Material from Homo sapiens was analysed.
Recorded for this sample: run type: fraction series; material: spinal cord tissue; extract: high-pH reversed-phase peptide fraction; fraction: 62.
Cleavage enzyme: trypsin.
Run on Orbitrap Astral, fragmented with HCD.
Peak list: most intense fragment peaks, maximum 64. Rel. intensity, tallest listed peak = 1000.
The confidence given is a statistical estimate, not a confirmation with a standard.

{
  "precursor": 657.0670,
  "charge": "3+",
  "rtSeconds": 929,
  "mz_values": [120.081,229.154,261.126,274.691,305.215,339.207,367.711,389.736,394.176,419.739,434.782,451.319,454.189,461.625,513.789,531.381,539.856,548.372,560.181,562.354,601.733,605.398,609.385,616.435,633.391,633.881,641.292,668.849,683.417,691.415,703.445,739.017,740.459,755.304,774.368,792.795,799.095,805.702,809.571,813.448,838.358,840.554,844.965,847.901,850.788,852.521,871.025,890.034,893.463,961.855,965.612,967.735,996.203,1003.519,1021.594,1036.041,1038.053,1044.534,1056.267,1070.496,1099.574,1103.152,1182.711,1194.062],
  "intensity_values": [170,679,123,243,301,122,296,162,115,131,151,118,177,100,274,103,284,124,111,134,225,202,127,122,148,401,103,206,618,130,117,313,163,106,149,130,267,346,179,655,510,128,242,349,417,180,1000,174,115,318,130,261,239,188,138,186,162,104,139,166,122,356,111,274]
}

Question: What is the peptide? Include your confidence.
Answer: (+304.21)-MK(+304.21)PLMGVIYVPL
Conf.: 98%

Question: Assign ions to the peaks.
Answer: y(2) (229.154) | cleaved tag (305.215) | b(2)++ (434.782) | b(4)++ (539.856) | b(6)++ (633.881) | b(7)++ (683.417) | y(6) (703.445) | a(2) (840.554) | b(10)++ (871.025) | b(3) (965.612)